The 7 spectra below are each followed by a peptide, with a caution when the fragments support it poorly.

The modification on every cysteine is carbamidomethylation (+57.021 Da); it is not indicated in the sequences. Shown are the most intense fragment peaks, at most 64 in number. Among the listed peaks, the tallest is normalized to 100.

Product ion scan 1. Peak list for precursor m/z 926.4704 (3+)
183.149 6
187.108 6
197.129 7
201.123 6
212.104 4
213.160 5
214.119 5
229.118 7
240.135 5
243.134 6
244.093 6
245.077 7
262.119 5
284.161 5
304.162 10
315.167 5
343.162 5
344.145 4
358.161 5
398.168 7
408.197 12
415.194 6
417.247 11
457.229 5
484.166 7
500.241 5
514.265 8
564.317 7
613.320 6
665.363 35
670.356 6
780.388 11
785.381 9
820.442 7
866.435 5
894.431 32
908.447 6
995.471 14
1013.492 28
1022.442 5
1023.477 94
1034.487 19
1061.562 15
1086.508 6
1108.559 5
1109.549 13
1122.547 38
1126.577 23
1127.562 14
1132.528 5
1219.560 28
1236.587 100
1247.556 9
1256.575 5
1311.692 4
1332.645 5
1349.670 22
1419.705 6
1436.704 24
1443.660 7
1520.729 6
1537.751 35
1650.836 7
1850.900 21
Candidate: VSNGGVGVDVELITSINVENDTFIER at M+1 - 99%
Chemical formula: C119H194N32O44
Monoisotopic mass: 2775.3927 Da
Backbone bonds with an ion: 19 of 25
Residues the ladder does not order: V1-S2, N3-G5, G7-V8, V10-E11, E25-R26
Peak annotations: y2 (304.162) | y3 (417.247) | y4 (564.317) | y5 (665.363) | y6 (780.388) | y7 (894.431) | y8 (1023.477) | y9 (1122.547) | y10 (1236.587) | y11 (1349.670) | y12 (1436.704) | y13 (1537.751) | y14 (1650.836) | b2 (187.108) | b5 (415.194) | b6 (514.265) | b8 (670.356) | b9 (785.381) | b11 (1013.492) | b12 (1126.577) | y10-NH3 (1219.560) | y11-NH3 (1332.645) | y13-NH3 (1520.729) | b5-NH3 (398.168) | b10-H2O (866.435) | b12-H2O (1108.559) | b12-NH3 (1109.549) | int(SI) (201.123) | int(NV) (214.119) | int(VE) (229.118) | int(EL) (243.134) | int(EN) (244.093) | int(SIN) (315.167) | int(NVE) (343.162) | int(DVE) (344.145) | int(DVEL) (457.229)

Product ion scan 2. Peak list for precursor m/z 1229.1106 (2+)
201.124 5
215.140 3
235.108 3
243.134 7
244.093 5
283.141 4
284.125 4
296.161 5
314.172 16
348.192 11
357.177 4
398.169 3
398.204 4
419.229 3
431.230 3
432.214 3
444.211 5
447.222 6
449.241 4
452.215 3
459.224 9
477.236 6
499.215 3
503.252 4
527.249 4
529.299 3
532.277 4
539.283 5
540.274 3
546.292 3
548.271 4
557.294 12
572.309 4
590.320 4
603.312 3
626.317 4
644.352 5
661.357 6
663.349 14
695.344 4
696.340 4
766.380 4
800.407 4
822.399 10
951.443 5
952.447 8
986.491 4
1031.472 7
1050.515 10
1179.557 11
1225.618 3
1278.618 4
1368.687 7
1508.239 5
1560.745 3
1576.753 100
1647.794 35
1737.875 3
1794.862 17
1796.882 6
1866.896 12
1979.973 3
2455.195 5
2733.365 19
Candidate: ELAYLAFAPSNVEVEFEVEGNK at M+2 - 99%
Chemical formula: C112H167N25O37
Monoisotopic mass: 2454.1955 Da
Backbone bonds with an ion: 14 of 21
Residues the ladder does not order: E1-L2, P9-N11, F16-E17, E19-K22
Peak annotations: y4 (447.222) | y5 (546.292) | y7 (822.399) | y8 (951.443) | y9 (1050.515) | y10 (1179.557) | y11 (1278.618) | y14 (1576.753) | y15 (1647.794) | y16 (1794.862) | b2 (243.134) | b3 (314.172) | b4 (477.236) | b5 (590.320) | b6 (661.357) | b3-H2O (296.161) | b4-H2O (459.224) | b5-H2O (572.309) | a2 (215.140) | a4 (449.241) | int(AY) (235.108) | int(LAY) (348.192) | int(PSNV) (398.204) | int(AYLA) (419.229) | int(PSNVE) (527.249) | int(PSNVEV) (626.317) | y8 13C (952.447)

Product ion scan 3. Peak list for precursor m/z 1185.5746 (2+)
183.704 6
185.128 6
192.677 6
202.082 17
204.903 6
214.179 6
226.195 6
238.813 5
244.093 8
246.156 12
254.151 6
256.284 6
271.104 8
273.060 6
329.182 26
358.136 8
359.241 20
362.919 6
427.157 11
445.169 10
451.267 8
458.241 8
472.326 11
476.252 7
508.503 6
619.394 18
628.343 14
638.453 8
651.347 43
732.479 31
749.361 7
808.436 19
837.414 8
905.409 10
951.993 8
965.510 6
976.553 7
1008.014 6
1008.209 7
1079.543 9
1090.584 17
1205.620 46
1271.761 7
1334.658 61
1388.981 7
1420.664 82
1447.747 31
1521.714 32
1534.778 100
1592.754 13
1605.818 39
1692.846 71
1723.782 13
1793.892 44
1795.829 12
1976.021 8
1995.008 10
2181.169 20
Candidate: NSSSSITSASLEDENDIFIIAR at M+1 - 99%
Chemical formula: C99H161N27O40
Monoisotopic mass: 2368.1394 Da
Backbone bonds with an ion: 14 of 21
Residues the ladder does not order: N1-S2, S3-I6, E14-D16, A21-R22
Peak annotations: y2 (246.156) | y3 (359.241) | y4 (472.326) | y5 (619.394) | y6 (732.479) | y9 (1090.584) | y10 (1205.620) | y11 (1334.658) | y12 (1447.747) | y13 (1534.778) | y14 (1605.818) | y15 (1692.846) | y16 (1793.892) | b2 (202.082) | b3-H2O (271.104) | b4-H2O (358.136) | b5-H2O (445.169) | int(IA) (185.128) | int(EN) (244.093)

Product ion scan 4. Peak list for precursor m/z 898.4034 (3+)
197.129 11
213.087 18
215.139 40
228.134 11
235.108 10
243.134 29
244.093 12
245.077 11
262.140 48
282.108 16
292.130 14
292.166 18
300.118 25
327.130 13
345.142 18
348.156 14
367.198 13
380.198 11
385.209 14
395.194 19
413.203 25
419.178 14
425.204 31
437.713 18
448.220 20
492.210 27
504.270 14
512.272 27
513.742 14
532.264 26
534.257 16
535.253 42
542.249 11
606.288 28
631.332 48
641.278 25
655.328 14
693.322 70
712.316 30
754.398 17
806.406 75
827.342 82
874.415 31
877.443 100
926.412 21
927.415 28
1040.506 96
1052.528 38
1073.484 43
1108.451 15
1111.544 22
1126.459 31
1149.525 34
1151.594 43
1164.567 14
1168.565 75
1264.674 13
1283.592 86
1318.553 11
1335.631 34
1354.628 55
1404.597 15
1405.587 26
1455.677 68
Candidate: LEPDSIVYANGESDEFVDASEYKD at M+1 - 80% / LEPDSIVYAN(+0.98)GESDEFVDASEYKD - 5%
The 1 Da shift has two readings: isotope or deamidation.
Peak annotations (top candidate): y2 (262.140) | y3 (425.204) | y5 (641.278) | y6 (712.316) | y7 (827.342) | y8 (926.412) | y9 (1073.484) | b2 (243.134) | b5 (542.249) | b6 (655.328) | b7 (754.398) | a2 (215.139) | int(PDS-H2O) (282.108) | int(PDS) (300.118) | int(PDSI) (413.203) | int(VYAN) (448.220) | int(PDSIV) (512.272) | y8 13C (927.415)

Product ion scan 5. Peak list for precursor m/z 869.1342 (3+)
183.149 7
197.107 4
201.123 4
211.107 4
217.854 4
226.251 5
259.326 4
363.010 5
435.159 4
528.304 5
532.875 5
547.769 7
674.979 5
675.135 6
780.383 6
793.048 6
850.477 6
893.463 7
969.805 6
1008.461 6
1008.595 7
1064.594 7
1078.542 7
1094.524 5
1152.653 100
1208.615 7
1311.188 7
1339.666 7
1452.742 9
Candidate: LAHISPM(+15.99)VNDLMIPPELIDDIIK at M+2 - 50% / LAHISPMVNDLM(+15.99)IPPELIDDIIK at M+2 - 5%
Positional isomers that this scan does not fully resolve.
Peak annotations (top candidate): y9++ (528.304) | y10 (1152.653) | b10 (1094.524) | b10++ (547.769) | int(IS) (201.123)

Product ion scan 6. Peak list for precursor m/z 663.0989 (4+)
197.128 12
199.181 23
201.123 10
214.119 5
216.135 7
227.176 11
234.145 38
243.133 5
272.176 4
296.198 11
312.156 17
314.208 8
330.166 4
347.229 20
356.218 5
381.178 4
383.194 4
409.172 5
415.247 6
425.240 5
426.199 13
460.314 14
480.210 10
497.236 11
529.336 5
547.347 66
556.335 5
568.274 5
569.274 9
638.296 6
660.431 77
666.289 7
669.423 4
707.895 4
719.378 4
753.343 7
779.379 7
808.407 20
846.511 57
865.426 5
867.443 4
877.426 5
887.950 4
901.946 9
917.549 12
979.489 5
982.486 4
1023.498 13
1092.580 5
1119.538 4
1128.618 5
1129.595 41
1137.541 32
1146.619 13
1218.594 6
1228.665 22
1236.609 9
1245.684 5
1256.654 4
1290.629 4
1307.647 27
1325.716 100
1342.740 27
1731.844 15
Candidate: LLESLLDSQNVAPVDNAWISLISK with an aluminium ion in place of three protons (+23.958 Da) (unlocalised) - 90%
Peak annotations: y2 (234.145) | y3 (347.229) | y4 (460.314) | y5 (547.347) | y6 (660.431) | y7 (846.511) | y8 (917.549) | y10 (1146.619) | y11 (1245.684) | y12 (1342.740) | b2 (227.176) | b3 (356.218) | b5 (556.335) | b6 (669.423) | b7 (808.407) | b9 (1023.498) | b10 (1137.541) | b11 (1236.609) | b12 (1307.647) | y2-H2O (216.135) | y5-H2O (529.336) | y7-NH3++ (415.247) | y10-H2O (1128.618) | y10-NH3 (1129.595) | y11-NH3 (1228.665) | y12-NH3 (1325.716) | b4-H2O (425.240) | b8-H2O (877.426) | b10-H2O (1119.538) | b11-H2O (1218.594) | b12-NH3 (1290.629) | a2 (199.181) | int(PV) (197.128) | int(SL) (201.123) | int(NV) (214.119) | int(LE) (243.133) | int(SLL-H2O) (296.198) | int(PVD) (312.156) | int(SLL) (314.208) | int(LES) (330.166) | int(APVD) (383.194) | int(PVDN) (426.199) | int(PVDNA) (497.236)

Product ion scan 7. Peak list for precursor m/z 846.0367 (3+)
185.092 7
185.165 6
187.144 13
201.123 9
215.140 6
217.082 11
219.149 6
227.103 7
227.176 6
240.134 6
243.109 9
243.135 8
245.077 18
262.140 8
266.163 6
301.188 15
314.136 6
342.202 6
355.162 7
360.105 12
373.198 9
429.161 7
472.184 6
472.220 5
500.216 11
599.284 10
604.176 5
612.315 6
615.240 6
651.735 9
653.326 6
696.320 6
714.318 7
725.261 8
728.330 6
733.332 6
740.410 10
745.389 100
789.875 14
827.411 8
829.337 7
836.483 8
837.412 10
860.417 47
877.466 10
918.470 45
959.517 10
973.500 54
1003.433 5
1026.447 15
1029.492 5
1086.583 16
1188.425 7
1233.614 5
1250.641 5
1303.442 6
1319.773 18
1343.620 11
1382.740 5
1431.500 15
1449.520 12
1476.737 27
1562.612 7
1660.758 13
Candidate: QKESEDEDEDDEIIDPSEWVK at M+1 - 60%
Peak annotations: y6 (745.389) | y6++ (373.198) | y7 (860.417) | y8 (973.500) | y9 (1086.583) | b12 (1449.520) | b12++ (725.261) | b13 (1562.612) | b2-NH3 (240.134) | b3-NH3++ (185.092) | b8-H2O++ (472.184) | b10-NH3 (1188.425) | b11-NH3 (1303.442) | b11-H2O++ (651.735) | b12-H2O (1431.500) | int(EI-CO) (215.140) | int(ES) (217.082) | int(II) (227.176) | int(EI) (243.135) | int(ED) (245.077) | int(PSE) (314.136) | int(IID) (342.202) | int(DED) (360.105) | int(DPSE) (429.161) | int(PSEW) (500.216) | int(PSEWV) (599.284)

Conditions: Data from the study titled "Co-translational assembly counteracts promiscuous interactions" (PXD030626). Taxon: Saccharomyces cerevisiae. Protein digestion was performed with trypsin. Source instrument: Orbitrap Fusion Lumos. Fragment peaks have been charge-reduced to 1+ wherever their charge could be determined.